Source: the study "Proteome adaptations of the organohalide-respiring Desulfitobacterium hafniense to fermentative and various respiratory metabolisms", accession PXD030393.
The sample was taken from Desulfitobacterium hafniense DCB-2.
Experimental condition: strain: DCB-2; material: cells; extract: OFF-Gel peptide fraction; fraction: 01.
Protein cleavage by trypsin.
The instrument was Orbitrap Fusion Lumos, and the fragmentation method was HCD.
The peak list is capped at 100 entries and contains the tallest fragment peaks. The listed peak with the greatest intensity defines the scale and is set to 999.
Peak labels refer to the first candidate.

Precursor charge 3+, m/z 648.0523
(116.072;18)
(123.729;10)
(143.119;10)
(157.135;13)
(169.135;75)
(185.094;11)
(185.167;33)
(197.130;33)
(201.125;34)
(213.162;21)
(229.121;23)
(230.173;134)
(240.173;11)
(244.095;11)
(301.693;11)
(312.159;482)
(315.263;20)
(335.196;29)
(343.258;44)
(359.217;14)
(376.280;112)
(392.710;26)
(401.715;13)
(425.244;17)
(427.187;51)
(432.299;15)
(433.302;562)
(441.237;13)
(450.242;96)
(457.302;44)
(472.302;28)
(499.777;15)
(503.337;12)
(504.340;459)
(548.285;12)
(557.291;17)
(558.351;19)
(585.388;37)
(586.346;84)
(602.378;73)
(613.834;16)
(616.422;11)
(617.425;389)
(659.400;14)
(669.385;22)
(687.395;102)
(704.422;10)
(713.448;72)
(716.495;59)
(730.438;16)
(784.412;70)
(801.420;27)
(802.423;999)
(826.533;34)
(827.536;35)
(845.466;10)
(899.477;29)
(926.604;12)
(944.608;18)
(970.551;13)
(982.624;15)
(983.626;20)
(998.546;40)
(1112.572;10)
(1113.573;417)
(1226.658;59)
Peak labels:
169.135,int(PV-CO)
185.167,int(LV-CO)
197.130,int(PV)
201.125,int(DL-CO)
213.162,int(LV)
229.121,int(DL)
230.173,intact tag
244.095,int(NE)
312.159,int(DPV)
315.263,a1
343.258,b1
376.280,y1
425.244,int(PVDL)
427.187,int(DPVD)
433.302,y2
457.302,b2
504.340,y3
558.351,a3
586.346,b3
617.425,y4
659.400,a4
669.385,b4-H2O
687.395,b4
716.495,y5
784.412,b5-H2O
802.423,b5
899.477,b6
926.604,y7-H2O
944.608,y7
970.551,a7
998.546,b7
1113.573,b8
1226.658,b9
Leading candidate: (tmt)-INETDPVDLVLAGK(tmt), 99%
Elemental formula: C81[13C]8H150N18[15N]2O27
Precursor mass error: +8.3 ppm
Intensity explained: 86%
Bond coverage: 13 of 13
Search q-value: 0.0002
Source protein: Electron transfer flavoprotein small subunit (Dhaf_2776, B8FX81)
Taxon: Desulfitobacterium hafniense
Order not fixed by the main ion series: none